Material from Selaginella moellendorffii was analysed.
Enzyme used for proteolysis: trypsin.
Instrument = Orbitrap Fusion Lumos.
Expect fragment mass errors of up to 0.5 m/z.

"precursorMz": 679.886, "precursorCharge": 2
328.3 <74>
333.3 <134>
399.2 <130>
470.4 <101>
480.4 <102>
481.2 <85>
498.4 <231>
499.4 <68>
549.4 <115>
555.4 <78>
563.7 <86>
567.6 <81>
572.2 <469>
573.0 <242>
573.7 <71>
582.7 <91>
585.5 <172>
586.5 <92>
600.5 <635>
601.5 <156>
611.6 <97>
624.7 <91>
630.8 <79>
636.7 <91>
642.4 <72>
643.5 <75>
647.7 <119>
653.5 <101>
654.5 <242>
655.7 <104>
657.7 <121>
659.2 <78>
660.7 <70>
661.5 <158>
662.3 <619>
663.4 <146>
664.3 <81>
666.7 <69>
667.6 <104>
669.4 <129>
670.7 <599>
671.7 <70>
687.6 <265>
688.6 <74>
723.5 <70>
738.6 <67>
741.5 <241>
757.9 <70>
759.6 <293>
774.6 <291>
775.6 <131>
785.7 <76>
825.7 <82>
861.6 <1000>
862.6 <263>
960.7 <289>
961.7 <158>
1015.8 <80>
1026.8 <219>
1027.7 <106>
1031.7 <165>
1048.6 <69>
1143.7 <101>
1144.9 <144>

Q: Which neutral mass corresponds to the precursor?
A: 1357.757 Da. Working: subtract the proton mass 1.00728 from the m/z, then multiply by 2.

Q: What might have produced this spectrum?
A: TLLAVSSSPGITGR - firm

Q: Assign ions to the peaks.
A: 861.6 (y9), 600.5 (y6), 670.7 (p-H2O^2+), 759.6 (b8), 774.6 (y8), 960.7 (y10), 687.6 (y7), 862.6 (y9 13C), 654.5 (b7-H2O), 741.5 (b8-H2O), 498.4 (b5), 1026.8 (b11), 585.5 (b6), 1031.7 (y11), 961.7 (y10 13C), 601.5 (y6 13C), 1144.9 (y12), 333.3 (y3), 775.6 (y8 13C), 1027.7 (b11 13C), 480.4 (b5-H2O), 470.4 (a5), 567.6 (b6-H2O), 688.6 (y7 13C), 328.3 (b3), 499.4 (b5 13C)